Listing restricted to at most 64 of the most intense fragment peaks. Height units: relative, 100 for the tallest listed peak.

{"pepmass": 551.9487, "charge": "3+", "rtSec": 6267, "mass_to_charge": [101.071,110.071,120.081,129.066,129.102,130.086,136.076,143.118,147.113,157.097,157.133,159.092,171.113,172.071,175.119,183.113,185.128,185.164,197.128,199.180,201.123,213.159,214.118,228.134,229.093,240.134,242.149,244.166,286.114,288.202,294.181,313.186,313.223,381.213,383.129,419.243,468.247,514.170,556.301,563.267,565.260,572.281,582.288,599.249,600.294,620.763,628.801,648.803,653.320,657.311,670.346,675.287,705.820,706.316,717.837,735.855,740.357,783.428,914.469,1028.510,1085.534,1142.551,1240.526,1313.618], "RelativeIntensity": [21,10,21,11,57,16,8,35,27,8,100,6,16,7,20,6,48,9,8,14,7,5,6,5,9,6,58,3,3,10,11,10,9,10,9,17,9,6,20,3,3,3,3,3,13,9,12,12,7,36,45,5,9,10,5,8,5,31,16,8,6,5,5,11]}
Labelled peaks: y1 = 175.119 | y2 = 288.202 | y3 = 419.243 | y4 = 556.301 | y5 = 670.346 | y6 = 783.428 | y7 = 914.469 | y8 = 1028.510 | y9 = 1085.534 | y10 = 1142.551 | y11^2 = 600.294 | y12^2 = 628.801 | y13 = 1313.618 | y13^2 = 657.311 | b2 = 185.128 | b3 = 242.149 | y5-NH3 = 653.320 | y10-NH3^2 = 563.267 | y13-NH3^2 = 648.803 | a2 = 157.133 | internal-GV-CO = 129.102 | internal-IG-CO = 143.118 | internal-GV = 157.097 | internal-IG = 171.113 | internal-GN = 172.071 | internal-GVG = 214.118 | internal-IN = 228.134 | internal-GGN = 229.093 | internal-GGGN = 286.114 | immonium H = 110.071
Matches:
1. AIGVGGGGGNMINHMIR, 99%
Modified residues: none
Chemical formula: C68H116N24O20S2
Calculated monoisotopic mass: 1652.8239 Da
Explained intensity: 68%
Backbone bonds with an ion: 15 of 16
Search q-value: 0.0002
Measured neutral mass: 1652.824 Da
Order not fixed by the main ion series: A1-I2

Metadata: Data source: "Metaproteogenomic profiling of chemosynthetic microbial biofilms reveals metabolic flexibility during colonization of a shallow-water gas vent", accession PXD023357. Experimental condition: organism: microbial mat metagenome (Epsilon- and Gammaproteobacteria); material: filamentous microbial biofilm; setting: shallow-water marine gas vent, about 3 m depth; extract: total protein, Laemmli buffer and urea, in-gel trypsin digest; method: label-free nanoLC-MS/MS, C18, Q Exactive HF, data-dependent acquisition. Peptides were generated by digestion with trypsin.